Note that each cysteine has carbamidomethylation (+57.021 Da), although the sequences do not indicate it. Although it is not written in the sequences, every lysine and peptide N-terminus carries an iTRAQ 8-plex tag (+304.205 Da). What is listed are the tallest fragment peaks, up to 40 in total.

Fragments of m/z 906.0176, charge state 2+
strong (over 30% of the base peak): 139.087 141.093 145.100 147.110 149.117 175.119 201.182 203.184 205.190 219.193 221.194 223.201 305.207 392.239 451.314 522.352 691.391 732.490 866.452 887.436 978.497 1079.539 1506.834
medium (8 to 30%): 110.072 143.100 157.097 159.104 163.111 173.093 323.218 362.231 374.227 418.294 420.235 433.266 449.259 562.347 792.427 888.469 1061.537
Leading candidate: SGLETGETPIAK 0.99
Modified residues: only the fixed ones
Chemical formula: C65[13C]14H135N19[15N]2O26
Monoisotopic mass: 1810.0298 Da
Precursor mass error: -5.0 ppm
Bonds covered: 9 of 11
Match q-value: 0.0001
Neutral mass: 1810.021 Da
Peptide ends: one end was not made by the enzyme
Fragment ions: y(1) = 451.314; y(4) = 732.490; b(4) = 691.391; b(8) = 1079.539; b(7) = 978.497; y(2) = 522.352; b(1) = 392.239; b(3) = 562.347; b(8)-H2O = 1061.537; b(2) = 449.259; b(5) = 792.427

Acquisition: The sample derives from Penaeus vannamei. The peptides come from proteins digested with trypsin. Run on Q Exactive HF.